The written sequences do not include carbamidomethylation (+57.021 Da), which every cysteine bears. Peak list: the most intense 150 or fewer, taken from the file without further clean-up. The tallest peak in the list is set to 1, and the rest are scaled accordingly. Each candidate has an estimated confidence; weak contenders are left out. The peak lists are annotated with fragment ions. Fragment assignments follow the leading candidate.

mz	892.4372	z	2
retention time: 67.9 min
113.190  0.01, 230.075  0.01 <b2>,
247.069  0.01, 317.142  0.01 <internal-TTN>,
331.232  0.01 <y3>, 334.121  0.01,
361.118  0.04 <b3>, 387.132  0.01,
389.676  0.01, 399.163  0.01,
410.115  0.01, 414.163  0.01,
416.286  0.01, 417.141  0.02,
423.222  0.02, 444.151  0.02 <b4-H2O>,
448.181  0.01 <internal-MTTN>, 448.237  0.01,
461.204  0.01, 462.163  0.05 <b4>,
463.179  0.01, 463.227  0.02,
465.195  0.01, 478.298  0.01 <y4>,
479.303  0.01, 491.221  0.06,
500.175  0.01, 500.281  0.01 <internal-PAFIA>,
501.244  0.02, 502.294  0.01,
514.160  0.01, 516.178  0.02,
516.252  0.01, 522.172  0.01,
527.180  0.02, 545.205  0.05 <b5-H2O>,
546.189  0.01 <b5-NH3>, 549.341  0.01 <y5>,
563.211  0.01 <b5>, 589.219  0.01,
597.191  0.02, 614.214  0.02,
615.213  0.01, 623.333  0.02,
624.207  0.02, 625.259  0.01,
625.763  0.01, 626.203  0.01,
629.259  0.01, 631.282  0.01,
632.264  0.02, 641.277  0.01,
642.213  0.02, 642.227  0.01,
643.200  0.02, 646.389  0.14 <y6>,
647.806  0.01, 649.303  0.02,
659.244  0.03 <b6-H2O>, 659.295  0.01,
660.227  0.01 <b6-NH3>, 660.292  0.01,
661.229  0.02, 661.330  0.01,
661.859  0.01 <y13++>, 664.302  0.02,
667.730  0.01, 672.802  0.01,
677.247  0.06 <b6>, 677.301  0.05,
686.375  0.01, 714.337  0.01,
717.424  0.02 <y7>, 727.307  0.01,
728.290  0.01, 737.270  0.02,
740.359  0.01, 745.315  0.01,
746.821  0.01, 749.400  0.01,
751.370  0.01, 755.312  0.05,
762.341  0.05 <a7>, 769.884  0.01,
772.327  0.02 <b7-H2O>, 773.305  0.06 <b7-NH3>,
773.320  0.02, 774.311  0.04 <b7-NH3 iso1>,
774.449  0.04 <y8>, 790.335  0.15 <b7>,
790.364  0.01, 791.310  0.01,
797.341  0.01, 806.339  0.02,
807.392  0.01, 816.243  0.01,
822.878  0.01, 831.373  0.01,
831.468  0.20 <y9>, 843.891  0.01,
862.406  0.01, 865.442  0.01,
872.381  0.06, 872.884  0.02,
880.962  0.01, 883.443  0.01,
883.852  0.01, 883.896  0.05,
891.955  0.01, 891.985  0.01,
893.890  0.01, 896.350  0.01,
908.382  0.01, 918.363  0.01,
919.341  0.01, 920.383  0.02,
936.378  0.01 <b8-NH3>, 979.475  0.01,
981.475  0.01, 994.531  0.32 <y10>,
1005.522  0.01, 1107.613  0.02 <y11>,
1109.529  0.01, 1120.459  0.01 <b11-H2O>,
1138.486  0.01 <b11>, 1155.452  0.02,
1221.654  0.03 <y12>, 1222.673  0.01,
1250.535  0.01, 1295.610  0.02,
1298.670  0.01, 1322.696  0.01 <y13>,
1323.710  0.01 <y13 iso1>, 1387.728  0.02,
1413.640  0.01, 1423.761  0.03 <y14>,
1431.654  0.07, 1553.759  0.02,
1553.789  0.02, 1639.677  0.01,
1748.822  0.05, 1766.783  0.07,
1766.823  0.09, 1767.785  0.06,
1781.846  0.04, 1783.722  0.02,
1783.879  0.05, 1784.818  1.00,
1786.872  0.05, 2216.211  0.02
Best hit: NDMTTNIYGGAPAFIAK [99%]
Chemical formula: C79H122N20O25S
Precursor error: -0.7 ppm
Explained intensity: 35%
Backbone bonds with an ion: 13 of 16
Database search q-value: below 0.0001
Protein match: Complement component C7 (c7a, A0A6P6P9D4)
Residues: 420-436
Order not shown by the fragments: N1-D2, I15-K17

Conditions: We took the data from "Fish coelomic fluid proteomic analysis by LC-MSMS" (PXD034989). Digestion: trypsin. The spectra were recorded on timsTOF Pro.